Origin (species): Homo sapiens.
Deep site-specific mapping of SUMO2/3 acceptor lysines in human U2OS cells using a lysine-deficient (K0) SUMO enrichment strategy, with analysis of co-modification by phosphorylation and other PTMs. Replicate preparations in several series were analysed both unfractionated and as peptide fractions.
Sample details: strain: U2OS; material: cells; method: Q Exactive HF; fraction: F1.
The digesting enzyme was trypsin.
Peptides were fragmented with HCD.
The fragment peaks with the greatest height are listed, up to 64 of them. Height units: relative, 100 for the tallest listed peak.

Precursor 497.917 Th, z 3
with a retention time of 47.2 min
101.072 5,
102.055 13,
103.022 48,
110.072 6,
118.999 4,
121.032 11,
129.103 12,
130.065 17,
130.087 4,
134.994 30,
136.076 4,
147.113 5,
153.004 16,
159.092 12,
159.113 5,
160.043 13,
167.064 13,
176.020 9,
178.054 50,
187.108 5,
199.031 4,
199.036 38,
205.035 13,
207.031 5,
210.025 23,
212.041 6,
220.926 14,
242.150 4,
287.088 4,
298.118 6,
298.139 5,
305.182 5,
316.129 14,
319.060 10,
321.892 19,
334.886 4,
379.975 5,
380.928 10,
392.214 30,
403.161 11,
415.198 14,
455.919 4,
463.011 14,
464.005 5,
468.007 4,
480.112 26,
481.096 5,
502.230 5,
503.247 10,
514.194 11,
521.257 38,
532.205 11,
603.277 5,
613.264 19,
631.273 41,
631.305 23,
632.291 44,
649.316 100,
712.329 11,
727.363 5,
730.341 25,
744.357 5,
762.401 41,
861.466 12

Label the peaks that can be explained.
147.11 (y1 +K); 305.18 (y3 +GT); 392.21 (y4 +S); 521.26 (y5 +E); 649.32 (y6 +Q); 762.40 (y7 +I); 861.47 (y8 +V); 187.11 (b2 +VS); 502.23 (b4 +EW); 631.27 (b5 +E); 730.34 (b6 +V); 129.10 (y1-H2O); 130.09 (y1-NH3); 503.25 (y5-H2O); 631.31 (y6-H2O); 632.29 (y6-NH3); 298.14 (b3-H2O); 613.26 (b5-H2O); 712.33 (b6-H2O); 159.11 (a2); 603.28 (a5); 242.15 (int. IQ); 298.12 (int. EW-H2O); 316.13 (int. EW); 403.16 (int. SEW); 415.20 (int. WEV); 532.21 (int. SEWE); 101.07 (imm Q); 102.06 (imm E); 159.09 (imm W)

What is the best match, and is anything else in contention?
VSEWEVIQESGTK
Conf.: near certain, 99%

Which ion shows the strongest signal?
The identity of the m/z 649.316 peak is y6: the last 6 residues (QESGTK), charge 1+.

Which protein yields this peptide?
Ubiquitin carboxyl-terminal hydrolase 13 (USP13, Q92995), residues 314 to 326.

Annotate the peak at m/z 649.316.
At m/z 649.316 the ion is y6, which denotes the last 6 residues (QESGTK), charge 1+.